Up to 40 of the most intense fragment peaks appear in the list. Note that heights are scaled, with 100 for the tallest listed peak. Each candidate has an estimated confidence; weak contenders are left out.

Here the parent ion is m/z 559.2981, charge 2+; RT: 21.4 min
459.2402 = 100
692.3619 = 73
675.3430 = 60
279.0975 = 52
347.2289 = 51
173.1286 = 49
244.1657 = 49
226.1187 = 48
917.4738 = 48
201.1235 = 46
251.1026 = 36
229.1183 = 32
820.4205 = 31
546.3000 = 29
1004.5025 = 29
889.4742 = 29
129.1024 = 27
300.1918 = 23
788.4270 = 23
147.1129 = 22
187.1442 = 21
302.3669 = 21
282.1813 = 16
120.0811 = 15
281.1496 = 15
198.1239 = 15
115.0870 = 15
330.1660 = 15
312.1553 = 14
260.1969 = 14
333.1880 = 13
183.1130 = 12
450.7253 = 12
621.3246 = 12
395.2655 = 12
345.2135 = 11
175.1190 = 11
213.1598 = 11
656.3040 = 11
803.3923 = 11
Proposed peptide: LDTLENVASR
Reliability: 99%
Modifications: none | Calculated mass: 1116.5775 Da | Matched intensity: 27% | Bond coverage: 7 of 9 | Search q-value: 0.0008
Identified fragments:
675.3430 y6
201.1235 a2
229.1183 b2
546.3000 y5
1004.5025 y9
889.4742 y8
788.4270 y7
330.1660 b3
312.1553 b3-H2O
333.1880 y3
175.1190 y1

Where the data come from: The sample derives from Legionella pneumophila. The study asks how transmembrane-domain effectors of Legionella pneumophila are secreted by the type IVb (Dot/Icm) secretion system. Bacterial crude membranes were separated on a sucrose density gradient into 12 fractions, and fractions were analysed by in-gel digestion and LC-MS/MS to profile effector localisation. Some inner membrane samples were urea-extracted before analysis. The digesting enzyme was trypsin. Fragment spectra were generated by HCD and measured on Q Exactive.